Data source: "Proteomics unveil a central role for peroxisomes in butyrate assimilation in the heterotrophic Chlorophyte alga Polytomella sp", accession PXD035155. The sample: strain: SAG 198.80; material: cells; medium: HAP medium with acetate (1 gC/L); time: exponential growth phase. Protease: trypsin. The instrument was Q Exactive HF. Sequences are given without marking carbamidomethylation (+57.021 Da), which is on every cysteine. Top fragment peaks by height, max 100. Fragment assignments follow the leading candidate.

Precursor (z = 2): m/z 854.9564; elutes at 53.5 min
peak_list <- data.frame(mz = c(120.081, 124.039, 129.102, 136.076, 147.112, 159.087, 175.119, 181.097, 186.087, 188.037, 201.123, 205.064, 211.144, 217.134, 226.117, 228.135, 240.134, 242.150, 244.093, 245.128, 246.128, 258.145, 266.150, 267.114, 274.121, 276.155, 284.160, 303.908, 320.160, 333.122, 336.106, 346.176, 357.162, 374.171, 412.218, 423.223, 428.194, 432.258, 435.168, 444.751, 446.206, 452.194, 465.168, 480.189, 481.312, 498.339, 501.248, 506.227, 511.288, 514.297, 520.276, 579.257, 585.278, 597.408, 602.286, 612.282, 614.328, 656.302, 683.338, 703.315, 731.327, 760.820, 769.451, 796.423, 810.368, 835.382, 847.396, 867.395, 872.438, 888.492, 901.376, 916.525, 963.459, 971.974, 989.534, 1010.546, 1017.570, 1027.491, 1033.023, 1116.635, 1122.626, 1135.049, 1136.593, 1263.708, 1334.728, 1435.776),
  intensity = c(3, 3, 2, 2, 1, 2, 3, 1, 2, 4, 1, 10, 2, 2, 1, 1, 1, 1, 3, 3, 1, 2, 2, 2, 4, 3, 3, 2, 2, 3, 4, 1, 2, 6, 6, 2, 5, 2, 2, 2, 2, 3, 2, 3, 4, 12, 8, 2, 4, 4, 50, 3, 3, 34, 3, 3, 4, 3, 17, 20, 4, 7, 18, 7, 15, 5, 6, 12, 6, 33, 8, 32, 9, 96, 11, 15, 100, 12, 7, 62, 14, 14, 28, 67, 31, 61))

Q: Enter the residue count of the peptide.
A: It contains 15 residues.

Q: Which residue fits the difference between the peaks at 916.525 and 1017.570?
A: Gap: 101.045 | Match: threonine (T) | Residue mass: 101.048

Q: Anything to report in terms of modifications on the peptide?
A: None to report.

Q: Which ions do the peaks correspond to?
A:
175.12  y1 +R
498.34  y4 +PII
597.41  y5 +V
769.45  y7 +GD
916.53  y8 +F
1017.57  y9 +T
1116.64  y10 +V
1263.71  y11 +F
274.12  b2 +IC
446.21  b4 +TA
481.31  y4-17
357.16  b3-18
428.19  b4-18
246.13  a2
201.12  internal VT
211.14  internal PI
320.16  internal TAF
333.12  internal CTA
480.19  internal CTAF
120.08  immonium F

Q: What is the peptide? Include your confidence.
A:
  ICTAFVTFGDVPIIR (confidence 0.99)

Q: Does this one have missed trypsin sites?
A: Zero.

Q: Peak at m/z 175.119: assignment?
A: Assignment for m/z 175.119: y1, i.e. the last residue (R), charge 1+.

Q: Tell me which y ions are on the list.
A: y1, y4, y5, y7, y8, y9, y10 and y11.